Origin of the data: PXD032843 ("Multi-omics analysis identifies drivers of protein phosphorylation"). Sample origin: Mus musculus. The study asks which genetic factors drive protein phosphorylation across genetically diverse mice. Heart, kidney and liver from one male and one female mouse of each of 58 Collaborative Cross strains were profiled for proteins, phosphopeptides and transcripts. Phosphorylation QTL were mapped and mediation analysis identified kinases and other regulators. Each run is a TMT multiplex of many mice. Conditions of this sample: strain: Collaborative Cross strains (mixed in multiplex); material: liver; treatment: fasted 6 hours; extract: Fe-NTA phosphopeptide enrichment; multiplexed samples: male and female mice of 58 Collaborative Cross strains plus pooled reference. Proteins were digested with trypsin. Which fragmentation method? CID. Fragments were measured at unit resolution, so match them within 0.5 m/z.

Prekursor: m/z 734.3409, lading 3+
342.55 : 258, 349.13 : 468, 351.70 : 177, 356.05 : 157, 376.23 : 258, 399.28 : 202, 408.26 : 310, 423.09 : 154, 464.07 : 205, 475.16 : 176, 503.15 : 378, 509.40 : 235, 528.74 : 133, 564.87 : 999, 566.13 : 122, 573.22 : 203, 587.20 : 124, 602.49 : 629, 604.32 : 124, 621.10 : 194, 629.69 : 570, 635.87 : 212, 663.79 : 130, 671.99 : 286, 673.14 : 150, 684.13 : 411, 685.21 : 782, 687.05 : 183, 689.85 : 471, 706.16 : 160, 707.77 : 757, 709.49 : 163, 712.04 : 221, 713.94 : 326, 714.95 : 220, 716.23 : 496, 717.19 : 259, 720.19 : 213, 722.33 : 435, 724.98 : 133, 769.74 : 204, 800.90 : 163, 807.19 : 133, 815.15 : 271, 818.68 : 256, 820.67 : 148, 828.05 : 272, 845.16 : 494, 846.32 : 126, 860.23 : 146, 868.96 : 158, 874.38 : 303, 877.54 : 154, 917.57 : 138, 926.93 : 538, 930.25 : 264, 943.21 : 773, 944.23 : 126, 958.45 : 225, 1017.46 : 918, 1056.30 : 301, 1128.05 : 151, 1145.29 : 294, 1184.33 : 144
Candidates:
* [TMT6plex]-GS[Phospho]FVQDIQSDIHTDSSR - confident
Monoisotopic mass: 2200.0000 Da | Error: +0.4 ppm | Protein match: Acyl-CoA-binding domain-containing protein 5 (Acbd5, Q5XG73) | Position in protein: 232-248 | Residues the ladder does not order: G1-S2, V4-Q5, S15-R17
Annotation:
342.55 : 258 (?), 349.13 : 468 (y3), 351.70 : 177 (y6^2+), 356.05 : 157 (b2-H3PO4), 376.23 : 258 (?), 399.28 : 202 (?), 408.26 : 310 (y7^2+), 423.09 : 154 (?), 464.07 : 205 (y4), 475.16 : 176 (?), 503.15 : 378 (b3-H3PO4), 509.40 : 235 (y9^2+), 528.74 : 133 (?), 564.87 : 999 (y5), 566.13 : 122 (?), 573.22 : 203 (y10^2+ or a3), 587.20 : 124 (b9-H3PO4^2+), 602.49 : 629 (?), 604.32 : 124 (?), 621.10 : 194 (?), 629.69 : 570 (y11^2+), 635.87 : 212 (?), 663.79 : 130 (?), 671.99 : 286 (?), 673.14 : 150 (?), 684.13 : 411 (?), 685.21 : 782 (?), 687.05 : 183 (y12^2+), 689.85 : 471 (?), 706.16 : 160 (?), 707.77 : 757 (?), 709.49 : 163 (?), 712.04 : 221 (?), 713.94 : 326 (?), 714.95 : 220 (?), 716.23 : 496 (?), 717.19 : 259 (?), 720.19 : 213 (?), 722.33 : 435 (?), 724.98 : 133 (?), 769.74 : 204 (b12-H3PO4^2+), 800.90 : 163 (y14^2+), 807.19 : 133 (?), 815.15 : 271 (y7), 818.68 : 256 (b12^2+), 820.67 : 148 (?), 828.05 : 272 (b5), 845.16 : 494 (b6-H3PO4), 846.32 : 126 (b6-H3PO4 isotope), 860.23 : 146 (b13-H2O^2+), 868.96 : 158 (?), 874.38 : 303 (y15^2+), 877.54 : 154 (?), 917.57 : 138 (?), 926.93 : 538 (b14^2+), 930.25 : 264 (y8), 943.21 : 773 (b6), 944.23 : 126 (b6 isotope), 958.45 : 225 (?), 1017.46 : 918 (y9), 1056.30 : 301 (b7), 1128.05 : 151 (?), 1145.29 : 294 (y10), 1184.33 : 144 (b8)